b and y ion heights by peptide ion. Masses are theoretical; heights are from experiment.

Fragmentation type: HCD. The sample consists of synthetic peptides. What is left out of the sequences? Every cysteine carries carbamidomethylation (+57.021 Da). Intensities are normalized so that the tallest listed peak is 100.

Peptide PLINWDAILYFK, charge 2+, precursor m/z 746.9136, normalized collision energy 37
<peaks>
147.113; I=29 = y1
211.144; I=100 = b2
294.181; I=41 = y2
324.228; I=11 = b3
438.271; I=11 = b4
457.245; I=22 = y3
570.329; I=21 = y4
624.350; I=2 = b5
683.413; I=7 = y5
739.377; I=6 = b6
754.450; I=6 = y6
810.414; I=9 = b7
869.477; I=6 = y7
923.499; I=3 = b8
1055.556; I=3 = y8
1169.599; I=6 = y9
1282.683; I=2 = y10
</peaks>

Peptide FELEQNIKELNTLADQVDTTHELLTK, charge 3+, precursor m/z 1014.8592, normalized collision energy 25
<peaks>
147.113; I=25 = y1
248.160; I=41 = y2
277.118; I=58 = b2
361.245; I=26 = y3
390.202; I=18 = b3
471.766; I=10 = y8++
474.329; I=18 = y4
519.245; I=17 = b4
529.280; I=11 = y9++
578.814; I=13 = y10++
603.371; I=18 = y5
642.843; I=24 = y11++
647.304; I=11 = b5
679.851; I=10 = b11++
700.357; I=34 = y12++
730.375; I=25 = b12++
735.875; I=23 = y13++
740.430; I=21 = y6
761.346; I=8 = b6
786.917; I=12 = b13++
792.417; I=7 = y14++
822.436; I=9 = b14++
841.478; I=12 = y7
842.941; I=9 = y15++
874.430; I=34 = b7
879.949; I=26 = b15++
899.963; I=11 = y16++
942.525; I=30 = y8
943.978; I=15 = b16++
956.505; I=8 = y17++
993.513; I=16 = b17++
1057.552; I=100 = y9
1085.073; I=22 = y19++
1131.568; I=11 = b9
1141.616; I=10 = y20++
1156.621; I=43 = y10
1198.637; I=13 = y21++
1244.652; I=13 = b10
1284.679; I=15 = y11
1383.730; I=10 = y24++
1399.706; I=43 = y12
1459.743; I=10 = b12
1470.743; I=38 = y13
1572.827; I=11 = b13
</peaks>

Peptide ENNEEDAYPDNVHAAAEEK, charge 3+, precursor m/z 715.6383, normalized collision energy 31
<peaks>
147.113; I=6 = y1
244.093; I=19 = b2
276.155; I=11 = y2
358.136; I=3 = b3
378.188; I=3 = y7++
405.198; I=3 = y3
476.235; I=3 = y4
484.743; I=4 = y9++
487.178; I=3 = b4
542.257; I=6 = y10++
547.272; I=7 = y5
590.783; I=100 = y11++
618.309; I=11 = y6
672.315; I=35 = y12++
707.833; I=7 = y13++
755.368; I=15 = y7
765.347; I=13 = y14++
829.868; I=7 = y15++
854.437; I=3 = y8
951.411; I=3 = y17++
968.480; I=4 = y9
1083.506; I=4 = y10
1180.559; I=36 = y11
1343.623; I=3 = y12
</peaks>

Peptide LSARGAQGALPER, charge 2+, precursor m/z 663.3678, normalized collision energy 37
<peaks>
175.119; I=100 = y1
201.123; I=13 = b2
401.214; I=45 = y3
406.722; I=3 = b9++
428.262; I=21 = b4
514.298; I=14 = y4
527.791; I=5 = y10++
556.320; I=3 = b6
563.310; I=11 = y11++
585.336; I=6 = y5
606.826; I=6 = y12++
642.357; I=40 = y6
684.379; I=6 = b7
741.400; I=8 = b8
770.416; I=17 = y7
812.437; I=42 = b9
841.453; I=15 = y8
898.474; I=89 = y9
925.521; I=71 = b10
1151.617; I=40 = b12
</peaks>

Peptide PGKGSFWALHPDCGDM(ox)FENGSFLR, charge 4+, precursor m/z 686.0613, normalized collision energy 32
<peaks>
155.081; I=13 = b2
175.119; I=42 = y1
283.176; I=14 = b3
288.203; I=12 = y2
340.198; I=6 = b4
380.692; I=4 = b7++
416.211; I=4 = b8++
427.230; I=4 = b5
435.271; I=18 = y3
485.228; I=2 = b13+++
522.303; I=16 = y4
541.283; I=12 = b10++
542.577; I=14 = b15+++
574.298; I=9 = b6
579.325; I=57 = y5
647.322; I=4 = b12++
693.368; I=100 = y6
727.338; I=6 = b13++
755.848; I=8 = b14++
760.378; I=8 = b7
813.362; I=51 = b15++
822.410; I=35 = y7
831.415; I=9 = b8
886.880; I=16 = b16++
944.499; I=11 = b9
969.479; I=14 = y8
1081.558; I=13 = b10
</peaks>

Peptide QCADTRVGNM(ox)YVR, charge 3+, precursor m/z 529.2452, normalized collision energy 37
<peaks>
175.119; I=44 = y1
274.187; I=12 = y2
289.096; I=5 = b2
437.251; I=20 = y3
505.764; I=6 = y8++
556.287; I=100 = y9++
584.286; I=3 = y4
613.801; I=24 = y10++
649.320; I=35 = y11++
698.329; I=9 = y5
729.335; I=8 = y12++
755.350; I=12 = y6
854.419; I=6 = y7
</peaks>